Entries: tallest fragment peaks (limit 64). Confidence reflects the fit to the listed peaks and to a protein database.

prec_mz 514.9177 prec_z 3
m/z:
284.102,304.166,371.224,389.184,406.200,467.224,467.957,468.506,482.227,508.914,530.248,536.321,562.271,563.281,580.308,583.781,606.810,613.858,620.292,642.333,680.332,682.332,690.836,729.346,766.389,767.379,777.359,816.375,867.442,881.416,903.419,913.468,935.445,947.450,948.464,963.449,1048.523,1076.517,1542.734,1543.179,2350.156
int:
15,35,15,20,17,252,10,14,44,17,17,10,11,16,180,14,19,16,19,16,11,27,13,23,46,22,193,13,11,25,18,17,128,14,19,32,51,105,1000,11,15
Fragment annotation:
- 304.166: y(2)
- 467.224: y(3)
- 580.308: y(4)
- 766.389: y(5)
- 881.416: y(6)
- 777.359: b(5)
- 389.184: b(5) 2+
- 963.449: b(6)
- 482.227: b(6) 2+
- 1076.517: b(7)
- 620.292: b(8) 2+
- 563.281: y(4)-NH3
- 530.248: b(7)-NH3 2+
- 935.445: a(6)
- 1048.523: a(7)
- 508.914: precursor-H2O 3+
- 1542.734: precursor
- 406.200: int(LYE)
- 562.271: int(FDWL)
Proposed sequence: YK[+86.0368]HFDWLYER (good, 85%); alternatively none of these (speculative, 15%)
Bond coverage: 5 of 9
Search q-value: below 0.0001
Protein match: Sorting nexin-9 (Snx9, Q91VH2)
Residues: 287-296
Organism: Mus musculus
Measured neutral mass: 1541.731 Da
Order not shown by the fragments: Y1-F4, E9-R10

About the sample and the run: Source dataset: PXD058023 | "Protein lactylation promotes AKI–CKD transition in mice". The sample was obtained from Mus musculus. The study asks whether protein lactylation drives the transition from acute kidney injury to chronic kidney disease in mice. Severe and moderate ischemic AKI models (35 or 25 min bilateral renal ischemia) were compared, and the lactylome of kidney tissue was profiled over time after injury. Conditions of this sample: material: kidney. The enzyme used for digestion was trypsin. The experiment used timsTOF Pro as its mass spectrometer. These are deconvoluted peaks, so an ion of higher charge, the precursor included, can appear at its 1+ m/z.